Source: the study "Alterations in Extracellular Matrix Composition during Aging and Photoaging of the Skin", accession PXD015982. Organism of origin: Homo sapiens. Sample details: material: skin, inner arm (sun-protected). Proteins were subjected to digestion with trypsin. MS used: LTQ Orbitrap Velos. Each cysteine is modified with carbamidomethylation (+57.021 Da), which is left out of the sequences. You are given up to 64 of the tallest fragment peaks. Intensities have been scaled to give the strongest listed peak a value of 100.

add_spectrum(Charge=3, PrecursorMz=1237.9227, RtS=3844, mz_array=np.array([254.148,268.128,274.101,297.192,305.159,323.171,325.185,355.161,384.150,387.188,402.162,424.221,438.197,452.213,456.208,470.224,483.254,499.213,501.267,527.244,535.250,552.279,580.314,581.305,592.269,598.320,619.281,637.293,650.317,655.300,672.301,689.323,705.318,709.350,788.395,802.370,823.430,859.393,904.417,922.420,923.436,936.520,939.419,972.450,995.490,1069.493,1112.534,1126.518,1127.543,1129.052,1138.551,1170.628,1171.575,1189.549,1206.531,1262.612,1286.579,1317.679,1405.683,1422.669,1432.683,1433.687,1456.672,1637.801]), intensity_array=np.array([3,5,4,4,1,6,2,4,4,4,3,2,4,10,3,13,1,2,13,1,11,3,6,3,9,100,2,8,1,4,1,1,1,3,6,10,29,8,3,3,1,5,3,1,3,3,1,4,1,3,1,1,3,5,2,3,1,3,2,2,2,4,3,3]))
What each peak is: 501.267 y4 | 598.320 y5 | 823.430 y7 | 936.520 y8 | 1170.628 y10 | 1317.679 y11 | 1432.683 y12 | 274.101 b3 | 402.162 b5 | 499.213 b6 | 655.300 b8 | 922.420 b11 | 1189.549 b14 | 1286.579 b15 | 1456.672 b17 | 387.188 y3-NH3 | 483.254 y4-H2O | 580.314 y5-H2O | 709.350 y6-NH3 | 384.150 b5-H2O | 637.293 b8-H2O | 904.417 b11-H2O | 254.148 int. GPV | 268.128 int. GPP(ox) | 323.171 int. PQP | 325.185 int. AGPV | 355.161 int. PQE | 438.197 int. P(ox)GP(ox)PG | 452.213 int. PPQE | 535.250 int. PP(ox)GP(ox)PG
Shortlist:
  TGDAGPVGPP(ox)GP(ox)PGPP(ox)GP(ox)PGPPSAGFDFSFLPQPPQEK - very low, 10%
  TGDAGPVGP(ox)PGPP(ox)GPP(ox)GP(ox)PGPPSAGFDFSFLPQPPQEK - very low, 10%
  TGDAGPVGP(ox)PGP(ox)PGPP(ox)GPP(ox)GPPSAGFDFSFLPQPPQEK - very low, 10%
Precursor neutral mass: 3710.746 Da